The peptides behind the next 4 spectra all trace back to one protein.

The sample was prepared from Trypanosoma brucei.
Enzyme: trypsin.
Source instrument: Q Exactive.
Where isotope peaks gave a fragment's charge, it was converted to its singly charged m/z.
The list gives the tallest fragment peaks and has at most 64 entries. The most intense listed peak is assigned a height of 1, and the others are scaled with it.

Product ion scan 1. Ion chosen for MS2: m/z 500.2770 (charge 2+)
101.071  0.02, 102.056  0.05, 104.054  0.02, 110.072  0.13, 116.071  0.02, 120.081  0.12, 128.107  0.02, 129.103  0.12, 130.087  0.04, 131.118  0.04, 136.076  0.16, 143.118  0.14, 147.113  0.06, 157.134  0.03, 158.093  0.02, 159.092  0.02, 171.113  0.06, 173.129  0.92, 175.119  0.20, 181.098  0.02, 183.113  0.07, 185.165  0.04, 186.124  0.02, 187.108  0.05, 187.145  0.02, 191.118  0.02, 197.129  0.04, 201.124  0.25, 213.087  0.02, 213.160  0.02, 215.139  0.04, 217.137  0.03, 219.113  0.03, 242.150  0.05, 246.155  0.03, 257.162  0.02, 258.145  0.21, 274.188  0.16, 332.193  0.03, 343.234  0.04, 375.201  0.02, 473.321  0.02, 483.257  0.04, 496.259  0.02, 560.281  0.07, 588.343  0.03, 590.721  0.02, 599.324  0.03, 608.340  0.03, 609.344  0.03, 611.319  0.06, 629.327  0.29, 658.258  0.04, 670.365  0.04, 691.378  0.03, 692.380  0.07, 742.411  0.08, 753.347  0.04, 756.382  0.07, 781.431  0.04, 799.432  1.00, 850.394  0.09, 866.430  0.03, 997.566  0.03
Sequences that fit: {"SLGIEPEVR": 0.99}
Ion assignments:
102.056	imm. E
143.118	internal LG-CO
158.093	y1-NH3
171.113	internal LG
173.129	a2
175.119	y1
183.113	b2-H2O
201.124	b2
257.162	y2-NH3
258.145	b3
274.188	y2
483.257	y4-NH3
611.319	y5-H2O
629.327	y5
742.411	y6
799.432	y7

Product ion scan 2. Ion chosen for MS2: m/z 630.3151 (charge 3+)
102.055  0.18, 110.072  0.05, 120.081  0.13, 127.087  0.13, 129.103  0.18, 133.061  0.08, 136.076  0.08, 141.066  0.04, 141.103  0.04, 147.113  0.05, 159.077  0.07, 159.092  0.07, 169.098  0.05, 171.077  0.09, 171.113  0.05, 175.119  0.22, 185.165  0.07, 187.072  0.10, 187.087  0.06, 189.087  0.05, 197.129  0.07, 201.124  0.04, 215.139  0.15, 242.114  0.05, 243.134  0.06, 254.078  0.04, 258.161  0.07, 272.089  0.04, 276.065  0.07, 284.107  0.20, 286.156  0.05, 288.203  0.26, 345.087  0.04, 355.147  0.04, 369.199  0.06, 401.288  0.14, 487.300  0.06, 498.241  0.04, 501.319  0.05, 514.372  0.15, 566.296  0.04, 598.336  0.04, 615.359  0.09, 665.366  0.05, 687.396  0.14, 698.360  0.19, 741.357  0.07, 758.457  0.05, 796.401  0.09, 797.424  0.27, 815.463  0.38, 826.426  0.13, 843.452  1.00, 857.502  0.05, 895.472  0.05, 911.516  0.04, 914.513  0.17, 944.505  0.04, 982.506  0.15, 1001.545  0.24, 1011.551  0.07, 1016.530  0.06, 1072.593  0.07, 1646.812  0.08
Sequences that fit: {"ELIKDC[Carbamidomethyl]EGEGEDLLLR": 0.99}
Ion assignments:
102.055	a1
175.119	y1
215.139	a2
243.134	b2
288.203	y2
401.288	y3
514.372	y4
741.357	b6-H2O
815.463	y7
944.505	y8
1646.812	y14

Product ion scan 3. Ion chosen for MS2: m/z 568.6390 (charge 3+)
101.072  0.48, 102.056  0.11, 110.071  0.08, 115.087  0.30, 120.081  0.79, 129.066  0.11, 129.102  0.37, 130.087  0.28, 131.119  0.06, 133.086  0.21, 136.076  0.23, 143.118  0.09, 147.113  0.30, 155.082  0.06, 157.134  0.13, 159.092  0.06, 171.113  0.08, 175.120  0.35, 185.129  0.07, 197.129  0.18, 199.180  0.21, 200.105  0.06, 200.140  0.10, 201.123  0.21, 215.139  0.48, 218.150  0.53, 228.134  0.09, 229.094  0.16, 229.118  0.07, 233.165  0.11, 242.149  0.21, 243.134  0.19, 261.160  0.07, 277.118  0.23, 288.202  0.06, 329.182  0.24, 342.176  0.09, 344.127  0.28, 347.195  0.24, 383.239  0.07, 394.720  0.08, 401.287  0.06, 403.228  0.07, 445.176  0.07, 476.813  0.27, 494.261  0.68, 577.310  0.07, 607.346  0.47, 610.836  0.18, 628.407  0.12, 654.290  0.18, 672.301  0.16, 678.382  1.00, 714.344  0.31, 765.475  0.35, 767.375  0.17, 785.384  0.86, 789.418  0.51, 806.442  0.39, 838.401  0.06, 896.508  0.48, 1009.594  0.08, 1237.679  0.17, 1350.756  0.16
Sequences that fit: {"IPMDTVGALQAIFEAK": 0.99}
Ion assignments:
101.072	imm. Q
102.056	imm. E
120.081	imm. F
129.066	internal GA
129.102	y1-H2O
130.087	y1-NH3
147.113	y1
157.134	internal AL-CO
185.129	internal AL
200.105	internal QA
200.140	y2-H2O
201.123	y2-NH3
218.150	y2
228.134	internal VGA
233.165	internal IF-CO
242.149	internal LQ
261.160	internal IF
277.118	internal FE
329.182	y3-H2O
344.127	internal PMD
347.195	y3
394.720	y7-H2O 2+
445.176	internal PMDT
494.261	y4
607.346	y5
678.382	y6
714.344	b7
767.375	b8-H2O
785.384	b8
789.418	y7-NH3
806.442	y7

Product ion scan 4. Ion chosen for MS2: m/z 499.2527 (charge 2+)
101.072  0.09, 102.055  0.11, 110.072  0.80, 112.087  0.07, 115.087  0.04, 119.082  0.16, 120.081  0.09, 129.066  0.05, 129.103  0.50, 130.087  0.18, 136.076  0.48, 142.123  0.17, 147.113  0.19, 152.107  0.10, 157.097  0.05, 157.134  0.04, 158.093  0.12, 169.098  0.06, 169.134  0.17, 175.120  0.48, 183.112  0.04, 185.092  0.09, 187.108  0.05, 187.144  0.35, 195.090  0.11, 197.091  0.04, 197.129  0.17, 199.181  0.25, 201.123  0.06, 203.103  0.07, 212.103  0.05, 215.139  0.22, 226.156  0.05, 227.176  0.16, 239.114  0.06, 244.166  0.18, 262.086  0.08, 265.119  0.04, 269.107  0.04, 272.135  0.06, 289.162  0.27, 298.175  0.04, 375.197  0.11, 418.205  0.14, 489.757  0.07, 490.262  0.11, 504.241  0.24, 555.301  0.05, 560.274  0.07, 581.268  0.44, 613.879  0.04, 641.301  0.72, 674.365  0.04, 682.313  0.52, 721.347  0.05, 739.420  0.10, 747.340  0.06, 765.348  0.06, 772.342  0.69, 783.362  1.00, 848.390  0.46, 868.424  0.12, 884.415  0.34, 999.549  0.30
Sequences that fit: {"LTTTYENR": 0.99}
Ion assignments:
102.055	imm. E
112.087	imm. R-NH3
136.076	imm. Y
158.093	y1-NH3
175.120	y1
187.144	a2
197.129	b2-H2O
215.139	b2
272.135	y2-NH3
289.162	y2
298.175	b3-H2O
418.205	y3
581.268	y4
682.313	y5
765.348	y6-H2O
783.362	y6
884.415	y7

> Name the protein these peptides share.
ATP-dependent DEAD/H RNA helicase, putative (Tb03.48O8.220, Q582X2).